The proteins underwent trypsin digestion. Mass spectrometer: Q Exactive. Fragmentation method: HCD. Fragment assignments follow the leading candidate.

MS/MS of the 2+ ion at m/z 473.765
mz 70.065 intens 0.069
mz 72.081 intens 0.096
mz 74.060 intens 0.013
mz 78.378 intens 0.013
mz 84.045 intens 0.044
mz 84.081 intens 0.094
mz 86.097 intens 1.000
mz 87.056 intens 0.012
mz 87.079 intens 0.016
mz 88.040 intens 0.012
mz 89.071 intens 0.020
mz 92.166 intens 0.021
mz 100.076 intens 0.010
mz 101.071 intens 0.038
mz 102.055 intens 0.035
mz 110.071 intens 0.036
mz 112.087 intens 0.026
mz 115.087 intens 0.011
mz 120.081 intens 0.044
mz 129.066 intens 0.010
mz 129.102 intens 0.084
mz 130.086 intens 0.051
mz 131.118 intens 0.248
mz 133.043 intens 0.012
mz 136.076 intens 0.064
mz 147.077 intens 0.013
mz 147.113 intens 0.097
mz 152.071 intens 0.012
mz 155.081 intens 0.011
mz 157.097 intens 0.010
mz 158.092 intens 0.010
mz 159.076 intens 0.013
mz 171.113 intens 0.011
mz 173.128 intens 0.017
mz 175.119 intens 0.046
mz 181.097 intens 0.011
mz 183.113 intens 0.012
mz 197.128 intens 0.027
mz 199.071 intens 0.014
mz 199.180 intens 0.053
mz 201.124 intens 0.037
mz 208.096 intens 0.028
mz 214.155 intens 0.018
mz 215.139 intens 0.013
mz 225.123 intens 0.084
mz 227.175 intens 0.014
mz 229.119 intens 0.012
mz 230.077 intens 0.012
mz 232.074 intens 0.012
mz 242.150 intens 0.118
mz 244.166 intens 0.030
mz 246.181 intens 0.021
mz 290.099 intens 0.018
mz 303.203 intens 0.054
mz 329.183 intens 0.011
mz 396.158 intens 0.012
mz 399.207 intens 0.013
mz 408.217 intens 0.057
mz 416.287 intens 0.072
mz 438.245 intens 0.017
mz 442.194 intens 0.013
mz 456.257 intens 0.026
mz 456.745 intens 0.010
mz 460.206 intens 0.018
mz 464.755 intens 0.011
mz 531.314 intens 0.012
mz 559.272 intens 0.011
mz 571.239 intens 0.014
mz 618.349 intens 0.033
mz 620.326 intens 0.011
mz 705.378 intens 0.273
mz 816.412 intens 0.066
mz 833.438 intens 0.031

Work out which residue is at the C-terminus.
Lysine, i.e. K.

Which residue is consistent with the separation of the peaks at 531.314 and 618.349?
The observed gap, 87.035, agrees with the residue mass of serine (S), 87.032.

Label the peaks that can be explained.
147.113 is y1 +K | 246.181 is y2 +V | 303.203 is y3 +G | 416.287 is y4 +L | 531.314 is y5 +D | 618.349 is y6 +S | 705.378 is y7 +S | 833.438 is y8 +Q | 242.150 is b2 +LQ | 329.183 is b3 +S | 129.102 is y1-H2O | 130.086 is y1-NH3 | 816.412 is y8-NH3 | 408.217 is y8-H2O^2 | 225.123 is b2-NH3 | 214.155 is a2 | 464.755 is precursor-H2O^2 | 157.097 is int(GV) | 171.113 is int(LG) | 201.124 is int(DL-CO) | 229.119 is int(DL) | 290.099 is int(SSD) | 72.081 is immonium V | 84.045 is immonium Q-NH3 | 84.081 is immonium K-NH3 | 86.097 is immonium L/I | 88.040 is immonium D | 101.071 is immonium Q

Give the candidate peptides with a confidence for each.
LQSSDLGVK
Posterior probability: 0.99
Runners-up: none in contention

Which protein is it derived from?
Protein RUFY3 (Rufy3, Q9D394), residues 412 to 420.

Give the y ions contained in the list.
y1, y2, y3, y4, y5, y6, y7 and y8.

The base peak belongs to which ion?
The peak at m/z 86.097 is assigned to immonium L/I, which represents the immonium ion of leucine or isoleucine.

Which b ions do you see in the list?
b2 and b3.